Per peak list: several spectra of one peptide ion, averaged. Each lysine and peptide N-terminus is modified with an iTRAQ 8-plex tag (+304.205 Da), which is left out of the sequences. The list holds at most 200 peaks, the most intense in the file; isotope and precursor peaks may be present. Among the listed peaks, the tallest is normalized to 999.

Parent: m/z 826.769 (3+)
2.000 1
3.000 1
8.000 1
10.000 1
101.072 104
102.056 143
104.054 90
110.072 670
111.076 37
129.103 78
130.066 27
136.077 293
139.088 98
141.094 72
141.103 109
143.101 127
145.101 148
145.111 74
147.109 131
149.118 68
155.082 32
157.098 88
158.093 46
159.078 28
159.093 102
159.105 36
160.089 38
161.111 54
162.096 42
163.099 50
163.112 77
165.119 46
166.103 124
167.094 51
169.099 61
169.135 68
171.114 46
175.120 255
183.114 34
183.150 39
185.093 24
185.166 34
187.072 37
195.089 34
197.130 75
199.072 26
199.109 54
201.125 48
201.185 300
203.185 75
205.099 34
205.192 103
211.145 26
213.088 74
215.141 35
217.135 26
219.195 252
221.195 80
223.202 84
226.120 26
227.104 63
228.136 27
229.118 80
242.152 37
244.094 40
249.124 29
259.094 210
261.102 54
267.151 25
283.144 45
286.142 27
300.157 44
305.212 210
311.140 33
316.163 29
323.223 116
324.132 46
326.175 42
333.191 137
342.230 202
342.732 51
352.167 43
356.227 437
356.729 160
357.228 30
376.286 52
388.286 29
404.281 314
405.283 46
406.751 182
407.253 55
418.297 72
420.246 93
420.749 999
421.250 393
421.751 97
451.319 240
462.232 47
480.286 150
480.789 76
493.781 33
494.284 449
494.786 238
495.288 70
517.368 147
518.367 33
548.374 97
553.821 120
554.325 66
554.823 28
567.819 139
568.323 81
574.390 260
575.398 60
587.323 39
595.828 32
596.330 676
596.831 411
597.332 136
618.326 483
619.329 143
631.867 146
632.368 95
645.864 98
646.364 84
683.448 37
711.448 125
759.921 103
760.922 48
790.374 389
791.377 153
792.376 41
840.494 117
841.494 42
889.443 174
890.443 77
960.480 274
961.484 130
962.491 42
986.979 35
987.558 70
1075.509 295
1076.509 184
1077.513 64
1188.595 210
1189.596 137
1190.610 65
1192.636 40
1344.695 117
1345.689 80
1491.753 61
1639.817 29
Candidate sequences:
#1 VIGHEFFGVIDAVGDGVESAR: near certain, 99%
PTMs: only the fixed ones
Molecular formula: C104[13C]7H172N29[15N]O34
Calculated monoisotopic mass: 2477.2857 Da
Intensity explained: 65%
Order not fixed by the main ion series: G14-D15, G16-V17, S19-A20
Labelled peaks: 102.06 (imm(E)), 110.07 (imm(H)), 111.08 (imm(H) 13C), 129.10 (internal GV-CO), 157.10 (internal GV), 158.09 (y1-NH3), 159.08 (internal SA), 167.09 (internal GH-CO), 171.11 (internal IG), 175.12 (y1), 187.07 (internal DA), 195.09 (internal GH), 201.13 (internal ID-CO), 205.10 (internal FG), 228.14 (internal AVG), 229.12 (internal ID), 286.14 (internal DAV), 300.16 (internal IDA), 305.21 (whole tag), 316.16 (y3-NH3), 324.13 (internal GHE), 333.19 (y3), 352.17 (internal FFG), 356.23 (b4++), 356.73 (b4++ 13C), 357.23 (b4++ 13C2), 376.29 (a1), 404.28 (b1), 405.28 (b1 13C), 420.75 (b5++), 421.25 (b5++ 13C), 421.75 (b5++ 13C2), 462.23 (y4), 494.28 (b6++), 494.79 (b6++ 13C), 495.29 (b6++ 13C2), 517.37 (b2), 518.37 (b2 13C), 567.82 (b7++), 568.32 (b7++ 13C), 574.39 (b3), 575.40 (b3 13C), 587.32 (b8-H2O++), 596.33 (b8++), 596.83 (b8++ 13C), 597.33 (b8++ 13C2), 618.33 (y6), 619.33 (y6 13C), 645.86 (b9++), 646.36 (b9++ 13C), 683.45 (a4), 711.45 (b4), 759.92 (b11++), 790.37 (y8), 791.38 (y8 13C), 792.38 (y8 13C2), 840.49 (b5), 841.49 (b5 13C), 889.44 (y9), 890.44 (y9 13C), 960.48 (y10), 961.48 (y10 13C), 962.49 (y10 13C2), 987.56 (b6), 1075.51 (y11), 1076.51 (y11 13C), 1077.51 (y11 13C2), 1188.60 (y12), 1189.60 (y12 13C), 1190.61 (y12 13C2), 1344.70 (y14), 1345.69 (y14 13C), 1491.75 (y15)

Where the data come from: The sample was prepared from Escherichia coli. Fragmentation: HCD.